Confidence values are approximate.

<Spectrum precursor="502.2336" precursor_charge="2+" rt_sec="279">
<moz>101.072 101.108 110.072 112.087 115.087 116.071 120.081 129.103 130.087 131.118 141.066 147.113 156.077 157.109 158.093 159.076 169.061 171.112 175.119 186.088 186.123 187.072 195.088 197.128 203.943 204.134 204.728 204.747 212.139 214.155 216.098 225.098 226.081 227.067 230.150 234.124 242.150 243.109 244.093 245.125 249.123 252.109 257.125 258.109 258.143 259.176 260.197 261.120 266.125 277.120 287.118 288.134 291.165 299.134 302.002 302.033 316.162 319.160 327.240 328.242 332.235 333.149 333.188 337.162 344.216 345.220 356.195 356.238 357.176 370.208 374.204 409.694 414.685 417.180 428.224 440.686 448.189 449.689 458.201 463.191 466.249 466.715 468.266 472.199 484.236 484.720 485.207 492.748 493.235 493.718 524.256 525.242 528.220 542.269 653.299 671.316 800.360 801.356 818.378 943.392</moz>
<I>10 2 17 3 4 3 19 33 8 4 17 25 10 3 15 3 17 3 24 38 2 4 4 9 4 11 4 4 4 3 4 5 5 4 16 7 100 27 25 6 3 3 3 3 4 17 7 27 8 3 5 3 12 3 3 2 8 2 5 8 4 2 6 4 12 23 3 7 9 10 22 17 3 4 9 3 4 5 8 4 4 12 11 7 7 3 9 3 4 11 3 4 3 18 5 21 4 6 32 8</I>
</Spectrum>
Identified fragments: 101.108 [imm(K)], 110.072 [imm(H)], 120.081 [imm(F)], 129.103 [y1-H2O], 130.087 [y1-NH3], 147.113 [y1], 158.093 [a2], 169.061 [b2-NH3], 186.088 [b2], 186.123 [y2-H2O], 204.134 [y2], 291.165 [y3], 409.694 [y7^2+], 428.224 [y4], 458.201 [y8-NH3^2+], 466.715 [y8^2+], 493.718 [parent-NH3^2+], 524.256 [y5-H2O], 525.242 [y5-NH3], 528.220 [FENH internal], 542.269 [y5], 653.299 [y6-H2O], 671.316 [y6], 801.356 [y7-NH3], 818.378 [y7]
Putative peptide: ANFENHSGK (0.99)
Mods: none | Precursor mass error: +0.7 ppm | Explained intensity: 36% | Backbone bonds with an ion: 8 of 8 | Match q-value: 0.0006 | Species: Homo sapiens | Neutral mass: 1002.453 Da | Termini: one end was not made by the enzyme | Residues whose order the peaks leave open: none

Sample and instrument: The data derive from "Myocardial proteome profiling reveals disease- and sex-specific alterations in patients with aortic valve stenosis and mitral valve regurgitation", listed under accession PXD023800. Origin (species): Homo sapiens. Peptides were produced with trypsin as the protease. Fragmentation = HCD.